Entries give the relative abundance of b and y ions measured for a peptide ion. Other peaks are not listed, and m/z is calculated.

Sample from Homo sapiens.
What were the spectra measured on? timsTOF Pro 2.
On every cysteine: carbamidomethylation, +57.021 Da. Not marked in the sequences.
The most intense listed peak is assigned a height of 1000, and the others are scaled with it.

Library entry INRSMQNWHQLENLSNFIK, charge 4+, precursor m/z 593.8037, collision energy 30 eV
  1205.652 = 140 (y10)
  1167.548 = 229 (b9)
  1030.489 = 217 (b8)
  983.471 = 299 (b16(2+))
  964.510 = 360 (y8)
  882.934 = 258 (b14(2+))
  844.409 = 242 (b7)
  835.467 = 293 (y7)
  826.392 = 302 (b13(2+))
  769.370 = 478 (b12(2+))
  730.366 = 318 (b6)
  721.424 = 229 (y6)
  704.849 = 522 (b11(2+))
  671.859 = 296 (y11(2+))
  648.307 = 446 (b10(2+))
  608.340 = 1000 (y5)
  603.330 = 306 (y10(2+))
  602.308 = 360 (b5)
  584.277 = 408 (b9(2+))
  521.308 = 350 (y4)
  515.748 = 446 (b8(2+))
  407.265 = 264 (y3)
  384.235 = 264 (b3)
  365.687 = 644 (b6(2+))
  361.216 = 373 (y6(2+))
  260.197 = 328 (y2)

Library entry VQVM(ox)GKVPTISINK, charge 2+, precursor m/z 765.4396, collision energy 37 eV
  1302.745 = 162 (y12)
  1203.677 = 485 (y11)
  1156.639 = 640 (b11)
  1069.607 = 559 (b10)
  1056.641 = 566 (y10)
  871.525 = 728 (y8)
  855.476 = 493 (b8)
  772.456 = 522 (y7)
  758.423 = 581 (b7)
  474.238 = 1000 (b4)
  461.272 = 375 (y4)
  261.156 = 676 (y2)

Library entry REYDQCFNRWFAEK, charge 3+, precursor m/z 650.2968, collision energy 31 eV
  1097.553 = 631 (y8)
  901.889 = 466 (b13(2+))
  837.368 = 689 (b12(2+))
  801.849 = 456 (b11(2+))
  728.315 = 1000 (b10(2+))
  693.325 = 665 (y10(2+))
  692.300 = 413 (b5)
  635.275 = 447 (b9(2+))
  629.295 = 534 (y9(2+))
  564.241 = 199 (b4)
  549.280 = 393 (y8(2+))
  449.214 = 447 (b3)
  426.669 = 631 (b6(2+))
  347.193 = 558 (y3)

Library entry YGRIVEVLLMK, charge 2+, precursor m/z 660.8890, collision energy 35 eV
  1174.665 = 416 (b10)
  1157.708 = 342 (y10)
  1043.625 = 963 (b9)
  930.541 = 727 (b8)
  831.501 = 466 (y7)
  817.457 = 714 (b7)
  718.388 = 1000 (b6)
  603.390 = 441 (y5)
  504.321 = 478 (y4)
  377.193 = 702 (b3)
  278.153 = 919 (y2)

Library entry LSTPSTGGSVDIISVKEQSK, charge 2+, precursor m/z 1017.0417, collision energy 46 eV
  1146.636 = 496 (y10)
  1115.558 = 265 (b12)
  1031.609 = 1000 (y9)
  1002.474 = 549 (b11)
  805.441 = 682 (y7)
  491.246 = 982 (y4)

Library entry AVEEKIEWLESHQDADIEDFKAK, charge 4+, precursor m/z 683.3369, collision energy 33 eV
  1451.717 = 267 (b12)
  1279.616 = 314 (y11)
  1227.626 = 143 (b10)
  1151.571 = 171 (y19(2+))
  1151.558 = 171 (y10)
  1098.583 = 305 (b9)
  1087.524 = 633 (y18(2+))
  1030.982 = 581 (y17(2+))
  985.499 = 124 (b8)
  966.460 = 357 (y16(2+))
  965.494 = 390 (y8)
  940.937 = 695 (b16(2+))
  883.423 = 519 (b15(2+))
  873.421 = 409 (y15(2+))
  850.467 = 262 (y7)
  847.905 = 452 (b14(2+))
  816.879 = 252 (y14(2+))
  799.420 = 605 (b7)
  790.391 = 252 (b13(2+))
  752.357 = 314 (y13(2+))
  737.383 = 1000 (y6)
  726.362 = 324 (b12(2+))
  708.841 = 814 (y12(2+))
  670.377 = 424 (b6)
  640.312 = 338 (y11(2+))
  614.316 = 476 (b10(2+))
  608.340 = 986 (y5)
  557.293 = 262 (b5)
  549.795 = 814 (b9(2+))
  518.769 = 700 (y9(2+))
  493.313 = 500 (y4)
  493.253 = 519 (b8(2+))
  483.251 = 581 (y8(2+))
  425.737 = 614 (y7(2+))
  369.195 = 386 (y6(2+))
  346.245 = 538 (y3)
  304.674 = 109 (y5(2+))

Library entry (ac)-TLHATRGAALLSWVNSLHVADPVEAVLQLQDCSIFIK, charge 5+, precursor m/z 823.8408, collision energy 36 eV
  1364.724 = 494 (y11)
  1326.698 = 500 (b25(2+))
  1291.180 = 378 (b24(2+))
  1251.640 = 135 (y10)
  1226.658 = 705 (b23(2+))
  1128.598 = 891 (b21(2+))
  1123.582 = 577 (y9)
  1035.566 = 506 (b19(2+))
  1010.498 = 577 (y8)
  986.032 = 455 (b18(2+))
  882.439 = 385 (y7)
  817.444 = 583 (b15(2+))
  767.412 = 660 (y6)
  682.866 = 737 (y11(2+))
  626.324 = 692 (y10(2+))
  617.849 = 526 (b12(2+))
  574.333 = 1000 (b11(2+))
  562.294 = 891 (y9(2+))
  520.349 = 83 (y4)
  517.791 = 994 (b10(2+))
  407.265 = 500 (y3)

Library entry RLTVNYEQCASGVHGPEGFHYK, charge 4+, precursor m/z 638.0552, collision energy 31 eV
  1385.660 = 325 (y13)
  1227.591 = 200 (y11)
  1140.511 = 232 (y20(2+))
  1071.501 = 379 (y9)
  1004.516 = 229 (b8)
  983.431 = 393 (y17(2+))
  978.455 = 350 (b18(2+))
  934.442 = 639 (y8)
  901.899 = 682 (y16(2+))
  877.420 = 318 (y7)
  876.457 = 1000 (b7)
  837.378 = 796 (y15(2+))
  836.897 = 357 (b15(2+))
  773.349 = 975 (y14(2+))
  747.415 = 732 (b6)
  693.333 = 725 (y13(2+))
  690.322 = 286 (b12(2+))
  657.815 = 821 (y12(2+))
  651.325 = 279 (y5)
  618.296 = 543 (b10(2+))
  614.299 = 364 (y11(2+))
  594.303 = 257 (y4)
  584.352 = 671 (b5)
  582.777 = 161 (b9(2+))
  536.254 = 407 (y9(2+))
  470.309 = 679 (b4)
  447.235 = 261 (y3)
  439.214 = 303 (y7(2+))
  438.732 = 496 (b7(2+))
  371.240 = 325 (b3)
  310.176 = 303 (y2)
  235.658 = 425 (b4(2+))

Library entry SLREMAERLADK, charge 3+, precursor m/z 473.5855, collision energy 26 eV
  1062.525 = 396 (y9)
  933.482 = 250 (y8)
  817.387 = 344 (b7)
  731.405 = 526 (y6)
  688.345 = 375 (b6)
  636.822 = 750 (b11(2+))
  617.308 = 161 (b5)
  602.362 = 479 (y5)
  579.308 = 713 (b10(2+))
  487.248 = 703 (b8(2+))
  486.267 = 354 (b4)
  467.245 = 1000 (y8(2+))
  262.140 = 469 (y2)

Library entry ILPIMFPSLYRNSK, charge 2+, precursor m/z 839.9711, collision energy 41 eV
  1452.767 = 263 (y12)
  1355.714 = 379 (y11)
  1242.630 = 1000 (y10)
  1111.589 = 574 (y9)
  1012.590 = 253 (b9)
  964.521 = 795 (y8)
  867.468 = 563 (y7)
  715.421 = 442 (b6)
  667.352 = 447 (y5)
  568.353 = 926 (b5)
  437.312 = 621 (b4)
  348.188 = 558 (y3)
  324.228 = 432 (b3)
  227.175 = 763 (b2)

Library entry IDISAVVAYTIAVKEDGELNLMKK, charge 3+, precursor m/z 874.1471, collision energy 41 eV
  1474.793 = 241 (y13)
  1304.688 = 238 (y11)
  1254.175 = 395 (y23(2+))
  1196.661 = 452 (y22(2+))
  1176.593 = 142 (y10)
  1140.119 = 199 (y21(2+))
  1096.603 = 372 (y20(2+))
  1061.085 = 487 (y19(2+))
  1047.550 = 230 (y9)
  1011.551 = 418 (y18(2+))
  962.016 = 728 (y17(2+))
  932.523 = 326 (y8)
  932.509 = 96 (b9)
  926.498 = 487 (y16(2+))
  875.502 = 494 (y7)
  873.470 = 211 (b17(2+))
  844.966 = 617 (y15(2+))
  794.442 = 444 (y14(2+))
  769.445 = 172 (b8)
  746.459 = 199 (y6)
  702.382 = 406 (y12(2+))
  698.408 = 241 (b7)
  652.848 = 314 (y11(2+))
  633.375 = 330 (y5)
  599.340 = 260 (b6)
  500.271 = 391 (b5)
  429.234 = 1000 (b4)
  406.248 = 218 (y3)
  342.202 = 602 (b3)
  229.118 = 506 (b2)

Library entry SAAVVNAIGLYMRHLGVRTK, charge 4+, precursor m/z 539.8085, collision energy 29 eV
  914.522 = 856 (y16(2+))
  864.988 = 726 (y15(2+))
  807.967 = 863 (y14(2+))
  772.448 = 1000 (y13(2+))
  742.396 = 444 (b14(2+))
  715.906 = 896 (y12(2+))
  687.395 = 399 (y11(2+))
  630.853 = 307 (y10(2+))
  613.330 = 425 (b7)
  560.352 = 288 (y5)
  549.322 = 836 (y9(2+))
  329.182 = 751 (b4)

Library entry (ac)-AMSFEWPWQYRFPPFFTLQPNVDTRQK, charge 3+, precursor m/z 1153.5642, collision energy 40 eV
  957.511 = 790 (y8)
  891.371 = 88 (b7)
  794.318 = 1000 (b6)
  608.238 = 719 (b5)
  532.320 = 921 (y4)